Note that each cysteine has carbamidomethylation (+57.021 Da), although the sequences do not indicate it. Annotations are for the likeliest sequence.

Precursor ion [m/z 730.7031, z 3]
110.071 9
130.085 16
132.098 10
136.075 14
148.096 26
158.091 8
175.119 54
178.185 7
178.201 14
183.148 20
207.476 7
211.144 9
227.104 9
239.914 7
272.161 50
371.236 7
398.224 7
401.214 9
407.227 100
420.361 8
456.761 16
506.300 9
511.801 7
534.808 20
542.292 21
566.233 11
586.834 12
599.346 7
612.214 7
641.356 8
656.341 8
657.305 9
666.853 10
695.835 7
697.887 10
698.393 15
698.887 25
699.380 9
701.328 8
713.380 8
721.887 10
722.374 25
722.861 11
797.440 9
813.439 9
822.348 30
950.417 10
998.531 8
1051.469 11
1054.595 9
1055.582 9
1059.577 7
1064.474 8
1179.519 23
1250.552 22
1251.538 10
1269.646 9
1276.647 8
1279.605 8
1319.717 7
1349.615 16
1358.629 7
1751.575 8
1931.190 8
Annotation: 407.227 (b7(2+)); 175.119 (y1); 272.161 (b2); 822.348 (y8); 1179.519 (y12); 534.808 (b10(2+)); 456.761 (b8(2+)); 1051.469 (y10); 566.233 (y5); 950.417 (y9); 506.300 (b9(2+)); 813.439 (b7); 158.091 (y1-17); 713.380 (b14(2+)); 599.346 (b5); 398.224 (b7-18(2+))
Candidates, best first:
#1 [+28.0313]-KDGNK[+28.0313]VDVVGATQGQAGSCSR | probable, 85%
#2 something unlisted | unlikely, 15%
Elemental formula: C88H152N30O33S
Precursor mass error: +0.7 ppm
Matched intensity: 41%
Cleavages seen: 12 of 20
Protein match: Eukaryotic translation initiation factor 4B (Eif4b, Q8BGD9)
Position in protein: 525-545

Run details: Sample species: Mus musculus. The sample: strain: C57BL/6; material: primary cortical neurons (embryonic, 7 days in vitro); medium: neurobasal medium with B27; extract: N-terminal peptide enrichment (TAILS); fraction: fraction 2. Proteins were subjected to digestion with trypsin. These are HCD spectra acquired on LTQ Orbitrap.